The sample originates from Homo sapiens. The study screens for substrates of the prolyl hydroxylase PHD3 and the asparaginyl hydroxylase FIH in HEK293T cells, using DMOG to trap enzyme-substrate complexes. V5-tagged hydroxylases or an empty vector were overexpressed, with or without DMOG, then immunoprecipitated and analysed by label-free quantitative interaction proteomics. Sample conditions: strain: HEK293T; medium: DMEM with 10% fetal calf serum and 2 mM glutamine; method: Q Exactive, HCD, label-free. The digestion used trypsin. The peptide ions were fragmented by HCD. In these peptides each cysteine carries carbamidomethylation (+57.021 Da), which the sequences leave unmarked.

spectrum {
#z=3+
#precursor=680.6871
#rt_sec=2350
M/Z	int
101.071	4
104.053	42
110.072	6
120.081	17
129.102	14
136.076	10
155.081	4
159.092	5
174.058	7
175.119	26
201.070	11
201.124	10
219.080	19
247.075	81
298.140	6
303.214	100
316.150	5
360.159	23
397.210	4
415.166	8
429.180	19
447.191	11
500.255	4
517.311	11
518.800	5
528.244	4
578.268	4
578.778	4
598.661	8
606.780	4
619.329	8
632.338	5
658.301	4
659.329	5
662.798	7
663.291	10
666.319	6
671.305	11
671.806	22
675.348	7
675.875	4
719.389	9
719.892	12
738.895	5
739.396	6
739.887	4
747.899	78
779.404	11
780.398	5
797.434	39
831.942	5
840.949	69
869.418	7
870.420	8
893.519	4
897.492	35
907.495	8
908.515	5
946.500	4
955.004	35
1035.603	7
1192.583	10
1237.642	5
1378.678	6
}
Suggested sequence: MDLSVGSLSDKKFDVDKR
Match confidence: almost certain
Not ruled out: none close
Elemental formula: C87H146N24O30S
Precursor mass error: +1.8 ppm
Source protein: Trinucleotide repeat-containing gene 6B protein (TNRC6B, Q9UPQ9)
Location: 1083-1100
Protein's organism: Homo sapiens
Measured neutral mass: 2039.039 Da
Explained peaks:
104.053	imm M
120.081	imm F
175.119	y1
201.124	internal LS
219.080	a2
247.075	b2
298.140	internal DLS-H2O
303.214	y2
316.150	internal DLS
360.159	b3
429.180	b4-H2O
447.191	b4
517.311	y4
528.244	b5-H2O
598.661	y16 3+
619.329	y10 2+
632.338	y5
675.875	y11 2+
719.389	y12 2+
719.892	y12 2+ 13C
738.895	y13-H2O 2+
739.396	y13-H2O 2+ 13C
747.899	y13 2+
779.404	y6
797.434	y14 2+
831.942	y15-H2O 2+
840.949	y15 2+
869.418	b16 2+
897.492	y16 2+
907.495	y7
946.500	y17-NH3 2+
955.004	y17 2+
1035.603	y8